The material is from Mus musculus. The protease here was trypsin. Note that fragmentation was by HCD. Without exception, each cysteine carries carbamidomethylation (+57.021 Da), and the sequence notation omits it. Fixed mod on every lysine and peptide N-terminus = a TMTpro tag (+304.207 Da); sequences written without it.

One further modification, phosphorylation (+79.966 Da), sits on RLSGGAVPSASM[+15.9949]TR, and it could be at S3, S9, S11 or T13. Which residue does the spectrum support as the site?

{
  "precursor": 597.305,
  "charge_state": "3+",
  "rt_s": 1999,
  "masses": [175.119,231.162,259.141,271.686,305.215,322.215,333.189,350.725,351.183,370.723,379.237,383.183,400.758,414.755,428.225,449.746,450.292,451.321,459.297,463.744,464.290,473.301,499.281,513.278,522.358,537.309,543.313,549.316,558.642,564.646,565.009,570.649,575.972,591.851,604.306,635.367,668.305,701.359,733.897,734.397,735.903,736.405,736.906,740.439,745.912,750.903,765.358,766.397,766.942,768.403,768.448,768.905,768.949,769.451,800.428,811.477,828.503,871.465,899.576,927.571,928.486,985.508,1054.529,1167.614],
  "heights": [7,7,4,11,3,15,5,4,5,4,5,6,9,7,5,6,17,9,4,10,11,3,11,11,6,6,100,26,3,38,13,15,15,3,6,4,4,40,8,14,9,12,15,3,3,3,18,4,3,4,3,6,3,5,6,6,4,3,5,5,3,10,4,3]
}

The position is S3, as in RLS[+79.9663]GGAVPSASM[+15.9949]TR. Ion evidence (b6^2+ at 463.744, b7^2+ at 513.278 and y7 at 765.358) fits S3, not S9. b6^2+ at 463.744, b7^2+ at 513.278 and y7 at 765.358 can be matched with the modification on S3, but not with it on S11. S3 accounts for b6^2+ at 463.744, b7^2+ at 513.278 and y7 at 765.358, which T13 cannot do.

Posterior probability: 99%
What each peak is: 175.119 y1; 231.162 b1^2+; 259.141 y2-NH3; 305.215 intact tag; 322.215 b3-H3PO4^2+; 350.725 b4-H3PO4^2+; 351.183 y7-CH4SO^2+; 379.237 b5-H3PO4^2+; 383.183 y7^2+; 414.755 b6-H3PO4^2+; 428.225 b5^2+; 463.744 b6^2+; 464.290 b7-H3PO4^2+; 513.278 b7^2+; 564.646 prec-H3PO4^3+; 575.972 prec-CH4SO^3+; 591.851 b10-H3PO4^2+; 604.306 y6-CH4SO; 635.367 b11-H3PO4^2+; 668.305 y6; 701.359 y7-CH4SO; 765.358 y7; 800.428 y8-CH4SO; 828.503 b6-H3PO4; 871.465 y9-CH4SO; 927.571 b7-H3PO4; 928.486 y10-CH4SO; 985.508 y11-CH4SO